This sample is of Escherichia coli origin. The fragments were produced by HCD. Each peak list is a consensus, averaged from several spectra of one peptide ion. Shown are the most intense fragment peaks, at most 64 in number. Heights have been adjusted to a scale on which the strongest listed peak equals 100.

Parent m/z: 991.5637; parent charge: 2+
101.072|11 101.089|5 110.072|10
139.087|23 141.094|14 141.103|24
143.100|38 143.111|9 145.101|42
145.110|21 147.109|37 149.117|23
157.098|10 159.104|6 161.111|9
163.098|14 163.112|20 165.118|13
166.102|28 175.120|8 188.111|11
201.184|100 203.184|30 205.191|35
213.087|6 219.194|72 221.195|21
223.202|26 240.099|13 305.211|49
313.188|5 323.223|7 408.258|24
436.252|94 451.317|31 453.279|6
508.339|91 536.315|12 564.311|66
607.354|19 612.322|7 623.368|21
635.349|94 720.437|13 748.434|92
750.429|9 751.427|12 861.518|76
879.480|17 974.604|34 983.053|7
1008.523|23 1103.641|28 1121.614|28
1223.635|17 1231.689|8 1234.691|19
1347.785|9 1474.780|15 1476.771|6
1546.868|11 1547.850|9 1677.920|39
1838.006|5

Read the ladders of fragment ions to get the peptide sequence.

With a charge of 2+, the precursor at m/z 991.5637 amounts to 1981.113 Da as a neutral molecule.

With water plus a proton (19.018) as the starting point, the y ladder from the C-terminus reads:
y1 451.317: +432.299 = K(+304.21)
y2 508.339: +57.022 = G
y3 623.368: +115.029 = D
y4 751.427: +128.059 = Q
y5 879.480: +128.053 = Q
y6 1008.523: +129.043 = E
y7 1121.614: +113.091 = L/I
y8 1234.691: +113.077 = L/I
y9 1347.785: +113.094 = L/I
y11 1546.868: +199.083 = a gap (could be A + Q, in either order)
Between the last y ion and the whole peptide (MH+): 435.25 = M with the terminal +304.21

The b-ion series, read from the N-terminus, with a start of 1.007 (one proton):
b1 436.252: +435.245 = M with the terminal +304.21
b2 564.311: +128.059 = Q
b3 635.349: +71.038 = A
b4 748.434: +113.085 = L/I
b5 861.518: +113.084 = L/I
b6 974.604: +113.086 = L/I
b7 1103.641: +129.037 = E
b8 1231.689: +128.048 = Q
b10 1474.780: +243.091 = a gap (could be D + Q, or E + N, or G + W, in either order)
Delta mass, final b ion to full peptide (MH+ minus water): 489.33 = a gap (could be G + K(+304.21), in either order)

The assignment is [iTRAQ8plex]-MQALLLEQQDGK[iTRAQ8plex], and calculation gives its mass as 1981.113 Da. The masses do not tell L from I, so that choice is not read from the ladders.

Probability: 99%
Peak labels: Q immonium at 101.072; tag ion at 305.211; int. QAL at 313.188; a1+ at 408.258; b1+ at 436.252; y1+ at 451.317; y2+ at 508.339; a2+ at 536.315; b2+ at 564.311; a3+ at 607.354; y3+ at 623.368; b3+ at 635.349; a4+ at 720.437; b4+ at 748.434; y4+ at 751.427; b5+ at 861.518; y5+ at 879.480; b6+ at 974.604; p-NH3++ at 983.053; y6+ at 1008.523; b7+ at 1103.641; y7+ at 1121.614; b8+ at 1231.689; y8+ at 1234.691; y9+ at 1347.785; b10+ at 1474.780; y11+ at 1546.868; y11+ M+1 at 1547.850